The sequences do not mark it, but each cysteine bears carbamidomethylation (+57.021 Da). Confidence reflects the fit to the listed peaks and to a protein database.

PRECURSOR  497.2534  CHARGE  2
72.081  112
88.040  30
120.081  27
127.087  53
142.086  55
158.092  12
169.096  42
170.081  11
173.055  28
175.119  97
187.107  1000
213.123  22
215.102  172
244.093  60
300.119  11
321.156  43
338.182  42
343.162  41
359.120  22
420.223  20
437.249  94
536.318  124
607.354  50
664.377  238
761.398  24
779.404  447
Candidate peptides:
1. DVDGAVVYR (very strong, 99%)
Mods: none
Theoretical neutral mass: 992.4927 Da
Mass error: -0.5 ppm
Explained intensity: 92%
Cleavages seen: 7 of 8
Order taken from the database: D1-V2
Matched peaks: Imm-V at 72.08 | a1+ at 88.04 | y1-NH3+ at 158.09 | int. DG at 173.06 | y1+ at 175.12 | a2+ at 187.11 | b2+ at 215.10 | int. DGA at 244.09 | y2-NH3+ at 321.16 | y2+ at 338.18 | int. VDGA at 343.16 | y3-NH3+ at 420.22 | y3+ at 437.25 | y4+ at 536.32 | y5+ at 607.35 | y6+ at 664.38 | y7-H2O+ at 761.40 | y7+ at 779.40

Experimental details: Taxon: Microbacterium sp. Sample conditions: strain: Viu2A. The digest was prepared with trypsin. Instrument = Q Exactive HF.